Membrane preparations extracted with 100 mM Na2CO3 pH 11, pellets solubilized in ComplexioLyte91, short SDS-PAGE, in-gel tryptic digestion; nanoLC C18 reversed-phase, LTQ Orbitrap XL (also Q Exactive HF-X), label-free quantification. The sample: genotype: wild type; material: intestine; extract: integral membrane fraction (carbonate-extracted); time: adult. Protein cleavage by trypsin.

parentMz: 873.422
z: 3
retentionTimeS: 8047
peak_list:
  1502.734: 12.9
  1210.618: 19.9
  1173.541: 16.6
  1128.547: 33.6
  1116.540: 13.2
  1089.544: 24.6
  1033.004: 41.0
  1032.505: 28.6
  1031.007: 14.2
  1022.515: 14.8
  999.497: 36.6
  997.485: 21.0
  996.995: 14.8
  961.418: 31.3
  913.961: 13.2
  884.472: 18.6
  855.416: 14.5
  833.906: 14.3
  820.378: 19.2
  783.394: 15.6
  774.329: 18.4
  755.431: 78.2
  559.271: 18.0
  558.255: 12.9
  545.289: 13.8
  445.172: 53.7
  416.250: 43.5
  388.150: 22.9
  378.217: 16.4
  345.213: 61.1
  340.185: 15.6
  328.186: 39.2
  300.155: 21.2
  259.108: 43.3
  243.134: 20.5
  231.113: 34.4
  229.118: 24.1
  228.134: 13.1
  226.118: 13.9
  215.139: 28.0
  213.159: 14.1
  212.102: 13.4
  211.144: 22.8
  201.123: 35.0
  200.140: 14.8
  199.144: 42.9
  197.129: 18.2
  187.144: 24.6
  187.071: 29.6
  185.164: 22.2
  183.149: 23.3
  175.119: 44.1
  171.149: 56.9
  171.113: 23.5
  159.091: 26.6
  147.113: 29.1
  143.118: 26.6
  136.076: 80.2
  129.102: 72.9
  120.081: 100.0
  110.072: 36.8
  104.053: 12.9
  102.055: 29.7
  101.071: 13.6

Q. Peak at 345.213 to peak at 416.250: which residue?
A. The separation is 71.037, consistent with alanine (A) at residue mass 71.037.

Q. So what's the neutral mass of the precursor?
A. 2617.244 Da, obtained as 3 × (m/z − 1.00728).

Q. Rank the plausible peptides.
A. {"(pyro)-QFEGLSDDKLGFGLEDEPLEAPTK": "99%"}

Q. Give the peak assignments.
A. y1 = 147.11, y3 = 345.21, y4 = 416.25, y5 = 545.29, y7 = 755.43, y7++ = 378.22, y8 = 884.47, y9 = 999.50, y10 = 1128.55, y14 = 1502.73, y19++ = 1031.01, b2 = 259.11, b3 = 388.15, b4 = 445.17, b5 = 558.26, b11 = 1173.54, y1-H2O = 129.10, y3-NH3 = 328.19, a2 = 231.11, EGL internal = 300.16, EPL internal = 340.19, imm Q = 101.07, imm E = 102.06, imm F = 120.08

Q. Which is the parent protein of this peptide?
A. Erlin-2 (Erlin2, Q8BFZ9), residues 315 to 338.

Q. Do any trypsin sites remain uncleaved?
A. It contains 1, located after K9.